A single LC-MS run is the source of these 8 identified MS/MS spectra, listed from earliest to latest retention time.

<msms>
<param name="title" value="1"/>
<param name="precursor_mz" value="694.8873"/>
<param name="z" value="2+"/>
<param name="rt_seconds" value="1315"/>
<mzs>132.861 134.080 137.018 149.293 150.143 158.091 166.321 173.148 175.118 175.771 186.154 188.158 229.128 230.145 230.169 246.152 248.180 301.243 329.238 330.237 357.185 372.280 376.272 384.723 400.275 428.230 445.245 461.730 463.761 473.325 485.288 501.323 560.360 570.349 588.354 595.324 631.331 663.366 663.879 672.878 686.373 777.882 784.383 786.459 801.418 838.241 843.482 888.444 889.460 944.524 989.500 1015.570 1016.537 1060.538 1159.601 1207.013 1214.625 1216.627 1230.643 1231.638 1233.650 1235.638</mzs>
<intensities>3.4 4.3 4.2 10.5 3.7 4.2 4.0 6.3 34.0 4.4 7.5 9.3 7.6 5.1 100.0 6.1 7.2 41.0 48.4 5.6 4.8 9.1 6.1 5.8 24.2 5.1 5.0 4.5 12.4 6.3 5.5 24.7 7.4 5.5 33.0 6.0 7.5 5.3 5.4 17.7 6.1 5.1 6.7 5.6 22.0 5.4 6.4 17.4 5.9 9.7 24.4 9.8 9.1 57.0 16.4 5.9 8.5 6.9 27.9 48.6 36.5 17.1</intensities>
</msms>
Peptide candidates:
- [TMT6plex]-VATSPTGTAQAR (confidence 99%)
Order taken from the database: P5-T6
Fragment ions:
175.118 → y1
246.152 → y2
445.245 → y4
801.418 → y8
888.444 → y9
989.500 → y10
1060.538 → y11
329.238 → b1
400.275 → b2
501.323 → b3
588.354 → b4
786.459 → b6
843.482 → b7
944.524 → b8
1015.570 → b9
158.091 → y1-17
229.128 → y2-17
357.185 → y3-17
428.230 → y4-17
784.383 → y8-17
570.349 → b4-18
301.243 → a1
372.280 → a2
473.325 → a3
560.360 → a4
686.373 → prec-17(2+)
230.169 → whole tag

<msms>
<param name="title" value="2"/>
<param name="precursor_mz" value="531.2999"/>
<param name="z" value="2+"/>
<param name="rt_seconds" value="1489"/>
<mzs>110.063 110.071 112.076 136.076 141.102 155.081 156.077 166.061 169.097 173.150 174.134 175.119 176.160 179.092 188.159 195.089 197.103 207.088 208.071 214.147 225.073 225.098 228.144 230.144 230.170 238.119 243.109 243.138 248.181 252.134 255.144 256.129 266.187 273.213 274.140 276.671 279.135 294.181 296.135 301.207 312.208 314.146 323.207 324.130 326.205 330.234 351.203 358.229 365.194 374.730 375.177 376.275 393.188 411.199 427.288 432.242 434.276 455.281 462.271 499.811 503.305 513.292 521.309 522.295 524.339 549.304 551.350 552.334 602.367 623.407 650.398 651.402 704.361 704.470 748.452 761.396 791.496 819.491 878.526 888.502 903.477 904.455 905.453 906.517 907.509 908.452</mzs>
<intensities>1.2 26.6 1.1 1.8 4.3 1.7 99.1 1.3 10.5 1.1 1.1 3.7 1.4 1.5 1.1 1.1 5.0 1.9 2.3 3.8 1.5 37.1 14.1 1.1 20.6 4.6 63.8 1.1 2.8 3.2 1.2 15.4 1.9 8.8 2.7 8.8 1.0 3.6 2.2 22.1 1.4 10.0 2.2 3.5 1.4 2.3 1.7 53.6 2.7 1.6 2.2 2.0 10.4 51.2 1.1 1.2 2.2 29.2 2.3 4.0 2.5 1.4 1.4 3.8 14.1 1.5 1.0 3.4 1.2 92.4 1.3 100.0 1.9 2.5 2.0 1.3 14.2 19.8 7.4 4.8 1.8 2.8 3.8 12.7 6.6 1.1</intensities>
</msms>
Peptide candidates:
- [TMT6plex]-AGPPVPASH (confidence 99%)
Order taken from the database: none
Fragment ions:
156.077 → y1
243.109 → y2
314.146 → y3
411.199 → y4
761.396 → y8
301.207 → b1
358.229 → b2
455.281 → b3
552.334 → b4
651.402 → b5
748.452 → b6
819.491 → b7
906.517 → b8
225.098 → y2-18
296.135 → y3-18
393.188 → y4-18
273.213 → a1
330.234 → a2
427.288 → a3
524.339 → a4
623.407 → a5
791.496 → a7
878.526 → a8
522.295 → prec-18(2+)
141.102 → internal-PA-28
155.081 → internal-GP
169.097 → internal-PA
238.119 → internal-PAS-18
252.134 → internal-GPP
256.129 → internal-PAS
294.181 → internal-PPV
351.203 → internal-GPPV
462.271 → internal-PPVPA
549.304 → internal-PPVPAS
110.071 → immonium H
230.170 → whole tag

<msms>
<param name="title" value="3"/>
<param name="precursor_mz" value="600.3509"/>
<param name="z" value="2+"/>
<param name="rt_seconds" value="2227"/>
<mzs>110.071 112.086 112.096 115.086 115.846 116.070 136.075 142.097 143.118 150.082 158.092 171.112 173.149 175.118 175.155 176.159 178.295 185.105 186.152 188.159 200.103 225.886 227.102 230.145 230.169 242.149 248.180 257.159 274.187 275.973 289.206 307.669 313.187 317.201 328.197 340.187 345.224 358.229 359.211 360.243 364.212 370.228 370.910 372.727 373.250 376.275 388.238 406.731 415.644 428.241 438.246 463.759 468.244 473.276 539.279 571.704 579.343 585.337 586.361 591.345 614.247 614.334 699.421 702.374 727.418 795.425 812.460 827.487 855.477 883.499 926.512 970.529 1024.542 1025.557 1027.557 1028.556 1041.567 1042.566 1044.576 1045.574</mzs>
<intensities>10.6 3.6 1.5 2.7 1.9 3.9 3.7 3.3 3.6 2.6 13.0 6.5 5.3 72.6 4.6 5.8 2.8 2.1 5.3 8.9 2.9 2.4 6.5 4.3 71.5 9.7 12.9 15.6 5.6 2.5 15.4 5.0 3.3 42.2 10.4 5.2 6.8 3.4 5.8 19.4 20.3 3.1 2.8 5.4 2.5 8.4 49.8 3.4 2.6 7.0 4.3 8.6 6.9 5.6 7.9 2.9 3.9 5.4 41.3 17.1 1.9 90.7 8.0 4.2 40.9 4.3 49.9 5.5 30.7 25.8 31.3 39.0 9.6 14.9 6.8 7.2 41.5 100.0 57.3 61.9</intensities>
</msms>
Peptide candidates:
- [TMT6plex]-SAPELQAVR (confidence 99%)
Order taken from the database: P3-E4
Fragment ions:
175.118 → y1
274.187 → y2
345.224 → y3
473.276 → y4
586.361 → y5
812.460 → y7
406.731 → y7(2+)
883.499 → y8
317.201 → b1
388.238 → b2
614.334 → b4
727.418 → b5
855.477 → b6
926.512 → b7
158.092 → y1-17
257.159 → y2-17
328.197 → y3-17
795.425 → y7-17
370.228 → b2-18
289.206 → a1
360.243 → a2
699.421 → a5
591.345 → prec-18(2+)
143.118 → internal-AV-28
171.112 → internal-AV
200.103 → internal-QA
227.102 → internal-PE
242.149 → internal-LQ
313.187 → internal-LQA
340.187 → internal-PEL
468.244 → internal-PELQ
539.279 → internal-PELQA
112.086 → immonium R-17
230.169 → whole tag

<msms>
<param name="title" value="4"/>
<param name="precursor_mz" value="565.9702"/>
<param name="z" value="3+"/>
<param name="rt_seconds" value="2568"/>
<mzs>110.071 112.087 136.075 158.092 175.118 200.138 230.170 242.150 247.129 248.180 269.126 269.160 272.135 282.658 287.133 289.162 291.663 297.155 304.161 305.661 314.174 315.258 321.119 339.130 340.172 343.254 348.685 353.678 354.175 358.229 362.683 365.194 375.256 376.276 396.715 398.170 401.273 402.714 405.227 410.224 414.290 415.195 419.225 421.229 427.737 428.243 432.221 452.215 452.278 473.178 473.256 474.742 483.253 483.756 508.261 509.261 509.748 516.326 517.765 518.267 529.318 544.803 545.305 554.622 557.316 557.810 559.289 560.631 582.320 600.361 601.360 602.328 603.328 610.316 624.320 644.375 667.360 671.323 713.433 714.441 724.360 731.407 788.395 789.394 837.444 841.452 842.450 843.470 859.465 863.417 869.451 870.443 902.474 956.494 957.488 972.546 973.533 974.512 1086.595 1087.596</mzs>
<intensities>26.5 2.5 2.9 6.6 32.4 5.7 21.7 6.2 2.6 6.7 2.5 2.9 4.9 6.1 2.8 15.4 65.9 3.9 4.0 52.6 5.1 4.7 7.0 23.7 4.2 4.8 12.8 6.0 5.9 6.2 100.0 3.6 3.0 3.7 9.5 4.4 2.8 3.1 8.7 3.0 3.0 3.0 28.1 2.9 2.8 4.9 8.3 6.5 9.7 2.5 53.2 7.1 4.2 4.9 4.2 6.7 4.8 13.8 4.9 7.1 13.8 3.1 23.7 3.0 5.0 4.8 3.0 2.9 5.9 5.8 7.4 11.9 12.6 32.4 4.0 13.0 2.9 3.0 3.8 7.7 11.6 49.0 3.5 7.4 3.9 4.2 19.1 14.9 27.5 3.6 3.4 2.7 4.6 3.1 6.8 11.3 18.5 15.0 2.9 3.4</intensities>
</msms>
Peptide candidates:
- [TMT6plex]-QDHNLQSVLQER (confidence 99%)
Order taken from the database: none
Fragment ions:
175.118 → y1
304.161 → y2
432.221 → y3
545.305 → y4
644.375 → y5
731.407 → y6
859.465 → y7
972.546 → y8
1086.595 → y9
358.229 → b1
473.256 → b2
610.316 → b3
305.661 → b3(2+)
724.360 → b4
362.683 → b4(2+)
837.444 → b5
419.225 → b5(2+)
483.253 → b6(2+)
158.092 → y1-17
287.133 → y2-17
415.195 → y3-17
314.174 → y5-17(2+)
841.452 → y7-18
421.229 → y7-18(2+)
603.328 → y10-18(2+)
353.678 → b4-18(2+)
410.224 → b5-18(2+)
474.742 → b6-17(2+)
517.765 → b7-18(2+)
582.320 → a3
242.150 → internal-LQ
365.194 → internal-HNL
110.071 → immonium H
112.087 → immonium R-17
230.170 → whole tag
483.756 → b6(2+) 13C
1087.596 → y9 13C

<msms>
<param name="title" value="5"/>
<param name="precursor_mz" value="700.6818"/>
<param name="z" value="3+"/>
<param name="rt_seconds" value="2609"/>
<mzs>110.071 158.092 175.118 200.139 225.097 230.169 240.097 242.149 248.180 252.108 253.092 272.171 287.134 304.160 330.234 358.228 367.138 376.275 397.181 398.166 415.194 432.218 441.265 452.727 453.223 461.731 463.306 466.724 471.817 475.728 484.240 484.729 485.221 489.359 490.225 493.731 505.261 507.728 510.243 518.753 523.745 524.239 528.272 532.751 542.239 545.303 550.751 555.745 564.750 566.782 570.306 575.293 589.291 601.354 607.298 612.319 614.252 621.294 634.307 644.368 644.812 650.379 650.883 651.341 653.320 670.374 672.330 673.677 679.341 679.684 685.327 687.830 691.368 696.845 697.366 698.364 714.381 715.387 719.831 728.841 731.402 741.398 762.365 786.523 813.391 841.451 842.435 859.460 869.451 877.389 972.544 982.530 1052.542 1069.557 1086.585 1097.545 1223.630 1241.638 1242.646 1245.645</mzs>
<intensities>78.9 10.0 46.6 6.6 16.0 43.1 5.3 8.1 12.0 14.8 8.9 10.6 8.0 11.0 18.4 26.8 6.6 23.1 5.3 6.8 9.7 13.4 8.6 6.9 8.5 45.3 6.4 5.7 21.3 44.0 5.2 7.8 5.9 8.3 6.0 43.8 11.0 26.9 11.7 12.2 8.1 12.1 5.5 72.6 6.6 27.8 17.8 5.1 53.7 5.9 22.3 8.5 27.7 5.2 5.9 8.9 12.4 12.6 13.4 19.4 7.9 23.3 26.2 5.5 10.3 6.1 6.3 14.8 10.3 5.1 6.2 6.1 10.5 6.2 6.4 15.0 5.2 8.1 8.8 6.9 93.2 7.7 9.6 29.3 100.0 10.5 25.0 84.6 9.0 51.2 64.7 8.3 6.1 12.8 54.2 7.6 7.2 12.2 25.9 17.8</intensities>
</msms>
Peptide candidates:
- [TMT6plex]-QM[Oxidation]EQDHNLQSVLQER (confidence 99%)
Order taken from the database: none
Fragment ions:
175.118 → y1
304.160 → y2
432.218 → y3
545.303 → y4
644.368 → y5
731.402 → y6
859.460 → y7
972.544 → y8
1086.585 → y9
612.319 → y10(2+)
358.228 → b1
505.261 → b2
634.307 → b3
762.365 → b4
877.389 → b5
507.728 → b6(2+)
564.750 → b7(2+)
621.294 → b8(2+)
685.327 → b9(2+)
728.841 → b10(2+)
158.092 → y1-17
287.134 → y2-17
415.194 → y3-17
528.272 → y4-17
714.381 → y6-17
841.451 → y7-18
842.435 → y7-17
1069.557 → y9-17
441.265 → b2-64
570.306 → b3-64
698.364 → b4-64
813.391 → b5-64
555.745 → b7-18(2+)
719.831 → b10-18(2+)
330.234 → a1
225.097 → internal-DH-28
242.149 → internal-LQ
252.108 → internal-HN
253.092 → internal-DH
367.138 → internal-DHN
110.071 → immonium H
230.169 → whole tag

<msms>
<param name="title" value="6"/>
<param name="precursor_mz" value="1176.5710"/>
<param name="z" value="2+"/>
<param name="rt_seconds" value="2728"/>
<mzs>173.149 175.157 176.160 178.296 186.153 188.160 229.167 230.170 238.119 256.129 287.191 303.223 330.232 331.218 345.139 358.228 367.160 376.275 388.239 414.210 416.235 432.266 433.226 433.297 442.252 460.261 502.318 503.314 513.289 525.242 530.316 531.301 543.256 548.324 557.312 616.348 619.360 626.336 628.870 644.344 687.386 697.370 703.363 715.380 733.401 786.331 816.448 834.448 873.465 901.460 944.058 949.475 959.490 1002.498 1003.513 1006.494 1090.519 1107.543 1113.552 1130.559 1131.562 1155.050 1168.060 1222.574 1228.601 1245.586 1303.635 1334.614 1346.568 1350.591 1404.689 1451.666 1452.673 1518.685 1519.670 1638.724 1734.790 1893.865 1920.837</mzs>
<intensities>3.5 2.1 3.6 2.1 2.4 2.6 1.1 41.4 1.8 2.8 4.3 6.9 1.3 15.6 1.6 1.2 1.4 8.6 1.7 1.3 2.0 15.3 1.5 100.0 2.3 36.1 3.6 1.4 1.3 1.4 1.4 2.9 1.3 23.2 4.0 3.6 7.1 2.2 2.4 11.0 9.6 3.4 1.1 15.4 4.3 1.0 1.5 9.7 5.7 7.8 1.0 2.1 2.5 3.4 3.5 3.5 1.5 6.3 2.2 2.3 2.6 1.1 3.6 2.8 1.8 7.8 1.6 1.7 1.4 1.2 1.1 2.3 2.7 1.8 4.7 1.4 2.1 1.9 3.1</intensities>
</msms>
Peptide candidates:
- [TMT6plex]-TEPSAWTQDTGDTNAN[Deamidated]GK[TMT6plex] (confidence 99%)
Order taken from the database: none
Fragment ions:
376.275 → y1
433.297 → y2
548.324 → y3
619.360 → y4
733.401 → y5
834.448 → y6
949.475 → y7
1006.494 → y8
1107.543 → y9
1222.574 → y10
1451.666 → y12
331.218 → b1
460.261 → b2
557.312 → b3
644.344 → b4
715.380 → b5
901.460 → b6
1002.498 → b7
1130.559 → b8
1245.586 → b9
1518.685 → b12
530.316 → y3-18
531.301 → y3-17
816.448 → y6-18
1090.519 → y9-17
442.252 → b2-18
626.336 → b4-18
697.370 → b5-18
1113.552 → b8-17
303.223 → a1
432.266 → a2
616.348 → a4
687.386 → a5
873.465 → a6
1168.060 → prec-17(2+)
238.119 → internal-PSA-18
256.129 → internal-PSA
345.139 → internal-TQD
543.256 → internal-PSAWT
230.170 → whole tag
1131.562 → b8 13C
1452.673 → y12 13C

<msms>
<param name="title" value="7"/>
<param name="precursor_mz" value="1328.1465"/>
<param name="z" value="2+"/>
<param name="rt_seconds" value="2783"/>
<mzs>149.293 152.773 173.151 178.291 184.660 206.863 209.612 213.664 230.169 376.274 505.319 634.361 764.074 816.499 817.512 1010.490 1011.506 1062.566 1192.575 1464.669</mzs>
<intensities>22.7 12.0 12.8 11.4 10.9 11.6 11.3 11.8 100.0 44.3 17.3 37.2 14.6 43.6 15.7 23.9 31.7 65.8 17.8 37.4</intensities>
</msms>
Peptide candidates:
- [TMT6plex]-K[TMT6plex]NDMDEPPSGDFGGDEEK[TMT6plex] at M+1 (confidence 90%)
Order taken from the database: K1-D3, M4-D5, E6-D11, F12-D15
Fragment ions:
376.274 → y1
505.319 → y2
634.361 → y3
1010.490 → y7
816.499 → b3
1062.566 → b5
230.169 → whole tag

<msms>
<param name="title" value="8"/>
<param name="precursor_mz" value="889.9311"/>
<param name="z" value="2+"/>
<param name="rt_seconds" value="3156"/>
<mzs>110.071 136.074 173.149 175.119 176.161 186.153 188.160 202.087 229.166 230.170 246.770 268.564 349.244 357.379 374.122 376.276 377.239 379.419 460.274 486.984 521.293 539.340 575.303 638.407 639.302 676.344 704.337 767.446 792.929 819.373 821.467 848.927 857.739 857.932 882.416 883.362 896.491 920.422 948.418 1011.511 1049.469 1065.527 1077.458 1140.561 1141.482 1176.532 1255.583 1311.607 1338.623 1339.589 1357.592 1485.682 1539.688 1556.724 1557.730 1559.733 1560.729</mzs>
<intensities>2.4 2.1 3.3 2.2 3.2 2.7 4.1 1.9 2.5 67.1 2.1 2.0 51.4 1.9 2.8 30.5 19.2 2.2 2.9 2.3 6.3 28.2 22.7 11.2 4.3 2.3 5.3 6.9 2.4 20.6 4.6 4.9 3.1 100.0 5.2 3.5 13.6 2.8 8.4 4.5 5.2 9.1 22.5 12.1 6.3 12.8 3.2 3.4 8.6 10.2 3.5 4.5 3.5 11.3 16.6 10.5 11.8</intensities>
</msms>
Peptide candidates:
- [TMT6plex]-FM[Oxidation]DEDEEVYK[TMT6plex] (confidence 99%)
Order taken from the database: none
Fragment ions:
376.276 → y1
539.340 → y2
638.407 → y3
767.446 → y4
896.491 → y5
1011.511 → y6
1140.561 → y7
1255.583 → y8
377.239 → b1
639.302 → b3
883.362 → b5
1338.623 → y9-64
460.274 → b2-64
575.303 → b3-64
819.373 → b5-64
948.418 → b6-64
1077.458 → b7-64
1176.532 → b8-64
1339.589 → b9-64
349.244 → a1
857.932 → prec-64(2+)
374.122 → internal-EDE
136.074 → immonium Y
230.170 → whole tag

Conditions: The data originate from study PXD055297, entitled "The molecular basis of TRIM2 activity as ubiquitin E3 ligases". The study covers Homo sapiens and Mus musculus. Experimental condition: method: TMT isobaric labelling, high pH reversed-phase fractionation, nanoLC-MS/MS DDA; fraction: fraction 7. The digestion used trypsin. Peptides were fragmented with HCD.